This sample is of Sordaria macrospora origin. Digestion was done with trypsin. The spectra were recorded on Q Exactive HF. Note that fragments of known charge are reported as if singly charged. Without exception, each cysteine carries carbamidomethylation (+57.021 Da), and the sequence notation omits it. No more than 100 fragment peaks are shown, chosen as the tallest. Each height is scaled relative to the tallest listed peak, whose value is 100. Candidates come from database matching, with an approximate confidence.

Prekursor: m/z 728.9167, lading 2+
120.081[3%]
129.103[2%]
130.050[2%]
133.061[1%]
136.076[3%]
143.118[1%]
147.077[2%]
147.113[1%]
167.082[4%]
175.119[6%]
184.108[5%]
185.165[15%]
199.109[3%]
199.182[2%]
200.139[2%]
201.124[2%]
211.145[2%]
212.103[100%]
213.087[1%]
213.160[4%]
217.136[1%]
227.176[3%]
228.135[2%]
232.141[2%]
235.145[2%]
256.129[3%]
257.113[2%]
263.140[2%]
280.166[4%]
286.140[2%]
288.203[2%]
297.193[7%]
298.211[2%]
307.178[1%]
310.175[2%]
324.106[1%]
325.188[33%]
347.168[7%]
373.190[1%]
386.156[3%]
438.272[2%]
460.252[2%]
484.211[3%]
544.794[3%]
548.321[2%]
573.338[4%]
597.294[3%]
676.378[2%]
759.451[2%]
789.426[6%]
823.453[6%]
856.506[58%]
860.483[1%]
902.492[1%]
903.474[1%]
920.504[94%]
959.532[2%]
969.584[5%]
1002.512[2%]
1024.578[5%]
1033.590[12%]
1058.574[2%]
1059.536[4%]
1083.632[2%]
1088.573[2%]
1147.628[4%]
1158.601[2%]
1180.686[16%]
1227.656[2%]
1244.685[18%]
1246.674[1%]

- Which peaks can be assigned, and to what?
  120.081 immonium F | 175.119 y1 | 185.165 a2 | 213.160 b2 | 288.203 y2 | 325.188 int PNI | 373.190 int PFQ | 548.321 y4 | 676.378 y5 | 759.451 y6-64 | 823.453 y6 | 856.506 y7-64 | 903.474 y7-17 | 920.504 y7 | 969.584 y8-64 | 1033.590 y8 | 1083.632 y9-64 | 1147.628 y9 | 1180.686 y10-64 | 1227.656 y10-17 | 1244.685 y10

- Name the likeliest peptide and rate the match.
  - LVPNIPFQM(ox)LLR, probability 90%

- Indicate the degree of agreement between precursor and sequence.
  Using the theoretical m/z of 728.9209, one obtains an error of -5.7 ppm.

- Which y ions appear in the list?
  y1, y2, y4, y5, y6, y7, y8, y9 and y10.

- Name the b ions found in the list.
  b2.

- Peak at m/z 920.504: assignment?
  That's y7 at m/z 920.504, in other words the last 7 residues (PFQMLLR), charge 1+.